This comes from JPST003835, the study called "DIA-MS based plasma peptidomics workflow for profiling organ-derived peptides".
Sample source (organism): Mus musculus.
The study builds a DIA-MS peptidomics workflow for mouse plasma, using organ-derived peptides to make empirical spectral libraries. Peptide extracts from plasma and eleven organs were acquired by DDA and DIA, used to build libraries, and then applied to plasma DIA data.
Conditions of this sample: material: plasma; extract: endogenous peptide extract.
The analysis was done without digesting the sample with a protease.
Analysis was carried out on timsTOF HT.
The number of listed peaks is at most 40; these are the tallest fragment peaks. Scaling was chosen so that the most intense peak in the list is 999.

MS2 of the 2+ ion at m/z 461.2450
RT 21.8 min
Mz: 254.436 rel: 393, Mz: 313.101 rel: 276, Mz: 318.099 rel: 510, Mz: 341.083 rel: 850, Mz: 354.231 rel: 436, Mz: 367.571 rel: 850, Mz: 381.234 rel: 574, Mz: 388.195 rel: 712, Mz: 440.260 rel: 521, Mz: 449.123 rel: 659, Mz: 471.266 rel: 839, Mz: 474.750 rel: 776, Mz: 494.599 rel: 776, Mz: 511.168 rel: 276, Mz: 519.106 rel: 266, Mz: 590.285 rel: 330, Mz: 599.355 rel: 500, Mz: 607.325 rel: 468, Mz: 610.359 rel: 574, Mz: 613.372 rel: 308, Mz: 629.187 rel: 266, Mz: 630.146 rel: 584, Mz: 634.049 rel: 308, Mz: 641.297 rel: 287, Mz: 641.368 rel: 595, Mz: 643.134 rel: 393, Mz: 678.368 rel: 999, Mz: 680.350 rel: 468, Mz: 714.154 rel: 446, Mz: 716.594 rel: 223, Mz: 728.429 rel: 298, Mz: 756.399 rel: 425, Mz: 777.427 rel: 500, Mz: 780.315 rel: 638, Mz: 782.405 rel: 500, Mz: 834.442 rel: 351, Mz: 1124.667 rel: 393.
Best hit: SGVARGIDF
Reliability: near certain, 99%
Alternative assignments: nothing close
Modified residues: none; Molecular formula: C40H64N12O13; Calculated monoisotopic mass: 920.4716 Da; Error: +4.2 ppm; Bonds covered: 7 of 8; Organism: Mus musculus; Order not shown by the fragments: G6-I7
Ions assigned:
mz,ion
471.266,b5
590.285,y5-NH3
607.325,y5
641.368,b7
678.368,y6
756.399,b8
777.427,y7
834.442,y8